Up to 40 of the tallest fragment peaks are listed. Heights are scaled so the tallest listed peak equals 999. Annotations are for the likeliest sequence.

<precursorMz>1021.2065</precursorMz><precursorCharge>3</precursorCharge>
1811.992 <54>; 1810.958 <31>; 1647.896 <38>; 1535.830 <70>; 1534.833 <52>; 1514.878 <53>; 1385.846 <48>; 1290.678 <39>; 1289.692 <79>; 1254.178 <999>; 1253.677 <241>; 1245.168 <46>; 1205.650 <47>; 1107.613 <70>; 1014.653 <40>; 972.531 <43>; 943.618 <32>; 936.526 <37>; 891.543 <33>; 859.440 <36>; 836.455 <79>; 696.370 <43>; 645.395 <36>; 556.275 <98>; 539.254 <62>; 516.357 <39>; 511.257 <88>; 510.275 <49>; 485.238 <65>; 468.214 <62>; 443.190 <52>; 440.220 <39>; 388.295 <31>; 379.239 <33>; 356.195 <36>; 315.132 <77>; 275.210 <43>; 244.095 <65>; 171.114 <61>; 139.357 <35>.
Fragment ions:
- b2, 171.114
- y2, 275.210
- int ANE, 315.132
- b4, 356.195
- int PPAI, 379.239
- y3, 388.295
- b5-NH3, 468.214
- b5, 485.238
- int PPAIM, 510.275
- y4, 516.357
- b6-NH3, 539.254
- b6, 556.275
- y5, 645.395
- y7, 891.543
- y9, 1107.613
- y22-NH3++, 1245.168
- y22++, 1253.677
- y13, 1534.833
- y13 isotope, 1535.830
- y14, 1647.896
- y15, 1810.958
Potential peptides:
* LGANEAPPAIMSVYLGEQLTDVFEQIKK (prob. 90%)
Mass error: +4.4 ppm; Share of listed intensity explained: 40%; Protein: Glutamine synthetase type III (C3Y92_15645, A0A4P6HNE3); Precursor neutral mass: 3060.598 Da; Residues whose order the peaks leave open: L1-G2, A3-N4, P7-V13, G16-L19, T20-D21, V22-F23

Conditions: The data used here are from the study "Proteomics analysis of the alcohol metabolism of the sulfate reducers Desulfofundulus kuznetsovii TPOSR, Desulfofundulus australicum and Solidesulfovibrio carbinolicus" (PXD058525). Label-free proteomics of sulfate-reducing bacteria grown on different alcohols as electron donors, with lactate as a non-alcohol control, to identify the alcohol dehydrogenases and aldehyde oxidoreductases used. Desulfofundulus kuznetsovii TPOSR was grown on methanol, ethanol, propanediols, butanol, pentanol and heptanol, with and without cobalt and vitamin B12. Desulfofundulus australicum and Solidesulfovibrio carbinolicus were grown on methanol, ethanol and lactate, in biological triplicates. Sample details: material: cells; genotype: wild type; treatment: electron donor: ethanol; dose: 20 mM; medium: sulfate basal medium with cobalt and vitamin B12; time: mid-exponential phase. The digestion used trypsin. How were the spectra acquired? On Orbitrap Exploris 480, using HCD.